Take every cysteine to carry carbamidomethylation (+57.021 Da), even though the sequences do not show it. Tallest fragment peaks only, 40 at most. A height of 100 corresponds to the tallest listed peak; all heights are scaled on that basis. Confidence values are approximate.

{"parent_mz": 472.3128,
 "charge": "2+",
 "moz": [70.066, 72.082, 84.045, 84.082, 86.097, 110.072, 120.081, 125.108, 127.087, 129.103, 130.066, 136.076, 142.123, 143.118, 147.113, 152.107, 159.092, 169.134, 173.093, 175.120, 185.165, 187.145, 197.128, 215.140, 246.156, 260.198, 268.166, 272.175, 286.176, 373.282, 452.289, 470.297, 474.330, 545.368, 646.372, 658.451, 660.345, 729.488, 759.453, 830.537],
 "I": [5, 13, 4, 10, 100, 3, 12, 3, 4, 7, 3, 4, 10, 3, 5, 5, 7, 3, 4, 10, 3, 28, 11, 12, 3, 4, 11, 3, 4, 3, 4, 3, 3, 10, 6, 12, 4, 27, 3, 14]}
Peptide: LTALATLLK 99%
Mods: none | Monoisotopic mass: 942.6114 Da | Precursor mass error: -0.3 ppm | Intensity explained: 71% | Backbone bonds with an ion: 8 of 8 | Precursor neutral mass: 942.611 Da
Annotation:
| m/z | ion |
|---|---|
| 147.113 | y1+ |
| 260.198 | y2+ |
| 373.282 | y3+ |
| 474.330 | y4+ |
| 545.368 | y5+ |
| 658.451 | y6+ |
| 729.488 | y7+ |
| 830.537 | y8+ |
| 215.140 | b2+ |
| 286.176 | b3+ |
| 470.297 | b5+ |
| 129.103 | y1-H2O+ |
| 197.128 | b2-H2O+ |
| 268.166 | b3-H2O+ |
| 452.289 | b5-H2O+ |
| 187.145 | a2+ |
| 173.093 | int. TA |
| 84.082 | immonium K-NH3 |
| 86.097 | immonium L/I |

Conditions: Organism(s): Enterobacter cloacae. Digested with trypsin. The data come from Q Exactive Plus. Charge deconvolution was applied to those fragments whose charge was readable.